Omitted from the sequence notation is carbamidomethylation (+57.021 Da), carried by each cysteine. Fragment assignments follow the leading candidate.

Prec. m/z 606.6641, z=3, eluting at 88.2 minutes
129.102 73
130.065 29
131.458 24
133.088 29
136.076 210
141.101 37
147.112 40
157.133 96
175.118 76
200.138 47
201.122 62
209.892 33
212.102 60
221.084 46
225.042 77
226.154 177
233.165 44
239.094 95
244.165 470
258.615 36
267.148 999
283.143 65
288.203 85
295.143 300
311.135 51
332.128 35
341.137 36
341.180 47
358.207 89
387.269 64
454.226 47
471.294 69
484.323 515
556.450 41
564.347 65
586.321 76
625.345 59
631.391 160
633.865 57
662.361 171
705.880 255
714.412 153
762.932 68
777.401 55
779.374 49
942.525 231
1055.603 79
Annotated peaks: 147.112 (y1 +K), 244.165 (y2 +P), 358.207 (y3 +N), 471.294 (y4 +I), 586.321 (y5 +D), 714.412 (y6 +K), 942.525 (y8 +DI), 1055.603 (y9 +L), 662.361 (y12 2+ +GPN), 705.880 (y13 2+ +S), 295.143 (b2 +FF), 129.102 (y1-H2O), 226.154 (y2-H2O), 341.180 (y3-NH3), 625.345 (y11-NH3 2+), 267.148 (a2), 201.122 (int(LS)), 212.102 (int(PN))
Peptide matches:
1. FFLSGPNLDIKDINPK, 99%
Modified residues: none; Molecular formula: C85H132N20O24; Bonds covered: 11 of 15; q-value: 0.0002; From protein: PX domain-containing protein LEC1 (LEC1, Q06839); Location: 498-513; Neutral mass: 1816.970 Da; Order not fixed by the main ion series: G5-N7, D9-I10

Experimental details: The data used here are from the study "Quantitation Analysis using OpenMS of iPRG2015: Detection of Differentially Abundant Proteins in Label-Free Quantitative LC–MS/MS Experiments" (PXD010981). The sample was taken from Saccharomyces cerevisiae. Digestion: trypsin. The fragmentation method was HCD, and the measurements were made on Q Exactive.